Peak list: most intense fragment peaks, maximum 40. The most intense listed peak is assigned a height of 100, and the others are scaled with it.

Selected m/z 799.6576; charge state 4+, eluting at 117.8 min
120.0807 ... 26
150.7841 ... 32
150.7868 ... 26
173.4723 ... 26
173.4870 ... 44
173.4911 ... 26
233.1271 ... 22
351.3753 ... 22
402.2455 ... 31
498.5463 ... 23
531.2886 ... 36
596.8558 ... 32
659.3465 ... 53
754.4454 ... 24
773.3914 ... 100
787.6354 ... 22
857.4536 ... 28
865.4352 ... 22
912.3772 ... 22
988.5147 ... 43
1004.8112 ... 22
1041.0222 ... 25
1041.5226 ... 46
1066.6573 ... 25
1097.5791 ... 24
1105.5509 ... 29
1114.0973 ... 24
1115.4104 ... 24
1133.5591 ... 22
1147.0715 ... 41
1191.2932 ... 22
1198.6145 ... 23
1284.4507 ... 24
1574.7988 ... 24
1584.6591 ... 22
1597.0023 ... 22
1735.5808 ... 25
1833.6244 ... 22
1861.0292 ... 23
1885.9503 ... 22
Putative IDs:
1) SKGWGIVEFESPEEALHAIQTLNGAELGGR (90%)
Mods: none
Elemental formula: C141H219N39O46
Theoretical neutral mass: 3194.5996 Da
Precursor error: +0.5 ppm
Intensity explained: 42%
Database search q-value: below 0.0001
Source protein: Gbp1p (GBP1, Q39568)
Protein positions: 50-79
Species: Chlamydomonas reinhardtii
Precursor neutral mass: 3194.601 Da
Peak labels: y4 at 402.2455; y5 +E at 531.2886; y7 +GA at 659.3465; y8 +N at 773.3914; y19++ at 988.5147; b8 at 857.4536; b10 +FE at 1133.5591; b19++ at 1041.0222; b24+++ at 865.4352; y11-H2O at 1097.5791; b21-NH3++ at 1147.0715; Imm-F at 120.0807; b19++ isotope at 1041.5226

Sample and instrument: Sample organism: Chlamydomonas reinhardtii. Sample conditions: material: soluble secretome of mating gametes; extract: SDS-PAGE gel slice, tryptic digest. For digestion, trypsin was used. The experiment used Orbitrap Fusion as its mass spectrometer.